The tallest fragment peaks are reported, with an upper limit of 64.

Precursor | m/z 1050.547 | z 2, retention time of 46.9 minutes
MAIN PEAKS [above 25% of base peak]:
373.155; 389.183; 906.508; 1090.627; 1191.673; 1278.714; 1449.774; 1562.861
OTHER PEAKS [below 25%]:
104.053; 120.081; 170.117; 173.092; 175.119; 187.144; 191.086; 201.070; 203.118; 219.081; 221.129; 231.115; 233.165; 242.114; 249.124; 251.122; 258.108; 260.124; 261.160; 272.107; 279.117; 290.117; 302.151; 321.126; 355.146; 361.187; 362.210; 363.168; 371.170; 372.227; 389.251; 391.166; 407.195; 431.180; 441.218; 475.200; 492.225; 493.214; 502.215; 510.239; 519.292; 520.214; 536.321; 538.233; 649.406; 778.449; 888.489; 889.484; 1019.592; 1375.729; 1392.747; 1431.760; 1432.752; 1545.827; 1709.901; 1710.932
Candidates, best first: {"MSATFIGNSTAIQELFK[hydroxyisobutyryl]R": "90%"}
Modifications: hydroxyisobutyrylation on K17; Chemical formula: C93H150N24O29S; Intensity explained: 84%; Backbone bonds with an ion: 16 of 17; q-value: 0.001; Measured neutral mass: 2099.079 Da; Stretches of unproven order: M1-S2
Fragment ions: 175.119 is y1, 389.251 is y2, 536.321 is y3, 649.406 is y4, 778.449 is y5, 906.508 is y6, 1019.592 is y7, 1090.627 is y8, 1191.673 is y9, 1278.714 is y10, 1392.747 is y11, 1449.774 is y12, 1562.861 is y13, 219.081 is b2, 290.117 is b3, 391.166 is b4, 538.233 is b5, 372.227 is y2-NH3, 519.292 is y3-NH3, 888.489 is y6-H2O, 889.484 is y6-NH3, 1375.729 is y11-NH3, 1431.760 is y12-H2O, 1432.752 is y12-NH3, 1545.827 is y13-NH3, 201.070 is b2-H2O, 272.107 is b3-H2O, 373.155 is b4-H2O, 191.086 is a2, 363.168 is a4, 510.239 is a5, 173.092 is AT internal, 221.129 is TF-CO internal, 231.115 is TF-H2O internal, 233.165 is FI-CO internal, 242.114 is SAT-H2O internal, 249.124 is TF internal, 258.108 is QE internal, 260.124 is SAT internal, 261.160 is FI internal, 362.210 is FK[hydroxyisobutyryl] internal, 407.195 is SATF internal, 104.053 is imm M, 120.081 is imm F

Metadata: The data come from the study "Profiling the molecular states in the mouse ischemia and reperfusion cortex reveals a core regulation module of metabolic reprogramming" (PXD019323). The sample was sourced from Mus musculus. Proteolytic enzyme: trypsin. Fragmentation was carried out by HCD, with Q Exactive Plus as the instrument.